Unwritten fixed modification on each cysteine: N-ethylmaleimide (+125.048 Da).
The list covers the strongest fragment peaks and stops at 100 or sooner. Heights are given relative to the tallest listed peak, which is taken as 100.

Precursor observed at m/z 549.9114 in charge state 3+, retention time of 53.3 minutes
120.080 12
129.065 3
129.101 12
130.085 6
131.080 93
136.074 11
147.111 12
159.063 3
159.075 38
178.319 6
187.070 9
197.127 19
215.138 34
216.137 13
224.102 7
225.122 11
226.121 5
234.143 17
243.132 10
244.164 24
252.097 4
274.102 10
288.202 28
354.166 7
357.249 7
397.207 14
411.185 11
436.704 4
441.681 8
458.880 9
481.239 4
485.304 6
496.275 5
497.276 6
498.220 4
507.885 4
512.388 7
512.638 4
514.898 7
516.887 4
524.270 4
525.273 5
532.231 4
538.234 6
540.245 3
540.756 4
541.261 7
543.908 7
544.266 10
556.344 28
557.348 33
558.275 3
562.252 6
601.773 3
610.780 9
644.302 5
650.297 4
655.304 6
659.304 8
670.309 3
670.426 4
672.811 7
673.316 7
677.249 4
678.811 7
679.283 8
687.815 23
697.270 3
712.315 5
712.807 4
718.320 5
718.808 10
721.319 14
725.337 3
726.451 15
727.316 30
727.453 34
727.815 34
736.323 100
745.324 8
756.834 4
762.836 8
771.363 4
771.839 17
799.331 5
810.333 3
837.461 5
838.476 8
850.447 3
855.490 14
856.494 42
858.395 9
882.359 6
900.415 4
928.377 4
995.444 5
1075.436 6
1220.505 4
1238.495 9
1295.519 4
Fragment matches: 120.08 = immonium F, 129.10 = y1-H2O, 130.09 = y1-NH3, 131.08 = a2, 136.07 = immonium Y, 147.11 = y1, 159.08 = b2, 216.14 = y2-H2O, 234.14 = y2, 274.10 = b3, 397.21 = y3, 441.68 = y7^2, 458.88 = y12^3, 498.22 = y8^2, 543.91 = prec-H2O^3, 544.27 = y4, 562.25 = y9^2, 601.77 = y10-H2O^2, 610.78 = y10^2, 650.30 = y11-H2O^2, 659.30 = y11^2, 678.81 = y12-H2O^2, 687.82 = y12^2, 697.27 = y5, 736.32 = y13-H2O^2, 745.32 = y13^2, 771.84 = y14-H2O^2, 882.36 = y7, 995.44 = y8
Peptide candidates:
- SADGPPQLGQEFYSK and an aluminium ion in place of three protons (+23.958 Da), position not fixed by the fragments (confidence 0.90)
Measured neutral mass: 1646.712 Da

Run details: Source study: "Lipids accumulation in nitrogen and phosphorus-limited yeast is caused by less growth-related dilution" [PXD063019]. The study covers Yarrowia lipolytica and Rhodotorula toruloides. Sample conditions: strain: IFO0880; material: cells; method: label-free data-dependent acquisition, Orbitrap Fusion Lumos. Protease for the digest: trypsin. Fragmentation method: HCD.